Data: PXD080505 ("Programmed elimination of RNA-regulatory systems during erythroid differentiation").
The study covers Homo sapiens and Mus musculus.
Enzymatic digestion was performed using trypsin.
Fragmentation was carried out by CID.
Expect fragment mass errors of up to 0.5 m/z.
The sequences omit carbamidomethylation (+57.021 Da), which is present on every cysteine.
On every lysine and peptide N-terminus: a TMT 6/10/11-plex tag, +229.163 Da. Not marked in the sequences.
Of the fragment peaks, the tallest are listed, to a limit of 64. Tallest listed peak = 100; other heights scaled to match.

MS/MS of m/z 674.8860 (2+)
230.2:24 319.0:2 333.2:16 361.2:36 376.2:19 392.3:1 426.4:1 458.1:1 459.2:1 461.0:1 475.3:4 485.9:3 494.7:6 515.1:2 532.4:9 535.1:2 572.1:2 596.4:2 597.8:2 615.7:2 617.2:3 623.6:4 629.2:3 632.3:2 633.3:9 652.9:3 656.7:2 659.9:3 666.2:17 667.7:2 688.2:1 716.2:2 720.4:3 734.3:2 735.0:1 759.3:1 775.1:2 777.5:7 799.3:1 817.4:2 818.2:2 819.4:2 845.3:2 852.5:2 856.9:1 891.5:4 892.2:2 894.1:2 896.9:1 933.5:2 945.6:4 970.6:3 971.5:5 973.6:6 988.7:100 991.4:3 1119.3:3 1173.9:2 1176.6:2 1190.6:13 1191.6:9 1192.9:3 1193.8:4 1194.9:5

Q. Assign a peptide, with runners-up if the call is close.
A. MPNGSTGVK [near certain]

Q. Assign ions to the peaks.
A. 988.7 [y8], 361.2 [b1], 376.2 [y1], 666.2 [precursor-H2O^2], 333.2 [a1], 633.3 [y4], 532.4 [y3], 777.5 [y6], 973.6 [b8], 494.7 [y8^2], 971.5 [y8-NH3], 891.5 [y7], 945.6 [a8], 475.3 [y2], 720.4 [y5], 970.6 [y8-H2O], 629.2 [b4], 716.2 [b5], 817.4 [b6]

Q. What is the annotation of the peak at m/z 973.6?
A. Identity of m/z 973.6: b8 - the first 8 residues (MPNGSTGV), charge 1+.

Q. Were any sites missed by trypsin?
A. Missed sites: 0.

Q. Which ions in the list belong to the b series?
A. b1, b4, b5, b6 and b8.

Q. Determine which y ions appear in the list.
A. y1, y2, y3, y4, y5, y6, y7 and y8.